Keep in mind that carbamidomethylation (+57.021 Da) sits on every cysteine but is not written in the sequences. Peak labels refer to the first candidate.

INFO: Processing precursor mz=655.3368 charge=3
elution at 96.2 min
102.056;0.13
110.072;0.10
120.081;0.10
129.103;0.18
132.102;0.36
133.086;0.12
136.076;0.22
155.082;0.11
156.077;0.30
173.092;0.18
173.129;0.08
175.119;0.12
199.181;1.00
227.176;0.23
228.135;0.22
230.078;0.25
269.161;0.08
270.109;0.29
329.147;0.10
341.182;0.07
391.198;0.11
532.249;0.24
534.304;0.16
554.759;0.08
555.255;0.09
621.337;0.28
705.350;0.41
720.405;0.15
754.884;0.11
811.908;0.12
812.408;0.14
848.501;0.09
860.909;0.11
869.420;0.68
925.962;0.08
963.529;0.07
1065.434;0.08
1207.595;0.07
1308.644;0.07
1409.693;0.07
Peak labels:
ion	m/z
y1 +R	175.119
y4 +PVY	534.304
y5 +S	621.337
y6 +V	720.405
y7 +K	848.501
y8 +D	963.529
y10 +DE	1207.595
y11 +T	1308.644
y12 +T	1409.693
y12²⁺	705.350
y13²⁺ +V	754.884
y14²⁺ +N	811.908
y15²⁺ +D	869.420
y16²⁺ +I	925.962
b2 +LI	227.176
y15-NH3²⁺	860.909
a2	199.181
int DN	230.078
int DNV	329.147
imm E	102.056
imm Y	136.076
y14²⁺ iso1	812.408
Assignment: LIDNVTTDEDKVSPVYR
ID confidence: confident
Other contenders: none found
PTMs: none; Precursor error: -0.6 ppm; Intensity explained: 62%; Bonds covered: 13 of 16; Measured neutral mass: 1962.989 Da; Order taken from the database: D8-E9, P14-Y16

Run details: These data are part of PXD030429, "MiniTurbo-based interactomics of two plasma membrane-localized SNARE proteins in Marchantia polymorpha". The sample was sourced from Marchantia polymorpha. Proteolytic enzyme: trypsin. Fragmentation was carried out by HCD, with Q Exactive as the instrument.